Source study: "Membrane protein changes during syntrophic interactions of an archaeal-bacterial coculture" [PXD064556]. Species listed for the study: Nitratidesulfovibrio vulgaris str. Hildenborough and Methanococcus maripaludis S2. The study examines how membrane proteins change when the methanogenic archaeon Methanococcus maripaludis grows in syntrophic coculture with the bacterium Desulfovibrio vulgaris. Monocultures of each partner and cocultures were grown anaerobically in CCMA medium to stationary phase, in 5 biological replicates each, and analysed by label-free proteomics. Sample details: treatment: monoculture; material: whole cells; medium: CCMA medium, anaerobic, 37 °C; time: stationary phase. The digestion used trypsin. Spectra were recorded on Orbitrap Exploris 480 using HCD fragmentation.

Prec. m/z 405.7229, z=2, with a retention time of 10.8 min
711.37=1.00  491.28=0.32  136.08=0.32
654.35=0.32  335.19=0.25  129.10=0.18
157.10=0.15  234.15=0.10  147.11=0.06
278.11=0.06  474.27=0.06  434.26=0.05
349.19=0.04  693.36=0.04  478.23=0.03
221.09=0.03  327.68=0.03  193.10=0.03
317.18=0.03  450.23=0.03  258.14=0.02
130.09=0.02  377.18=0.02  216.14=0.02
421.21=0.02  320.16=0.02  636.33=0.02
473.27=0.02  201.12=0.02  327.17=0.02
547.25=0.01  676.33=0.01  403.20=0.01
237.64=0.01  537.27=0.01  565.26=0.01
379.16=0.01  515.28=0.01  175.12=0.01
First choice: VGYGVTSK, 99%
Theoretical neutral mass: 809.4283 Da
Precursor mass error: +3.6 ppm
Species: Methanococcus maripaludis
Peak identities:
* 147.11 = y(1)+
* 234.15 = y(2)+
* 335.19 = y(3)+
* 434.26 = y(4)+
* 491.28 = y(5)+
* 654.35 = y(6)+
* 327.68 = y(6)++
* 711.37 = y(7)+
* 157.10 = b(2)+
* 320.16 = b(3)+
* 130.09 = y(1)-NH3+
* 216.14 = y(2)-H2O+
* 317.18 = y(3)-H2O+
* 473.27 = y(5)-H2O+
* 636.33 = y(6)-H2O+
* 693.36 = y(7)-H2O+
* 129.10 = a(2)+
* 193.10 = int GY-CO
* 201.12 = int VT
* 221.09 = int GY
* 258.14 = int GVT
* 278.11 = int GYG
* 421.21 = int YGVT
* 136.08 = Imm-Y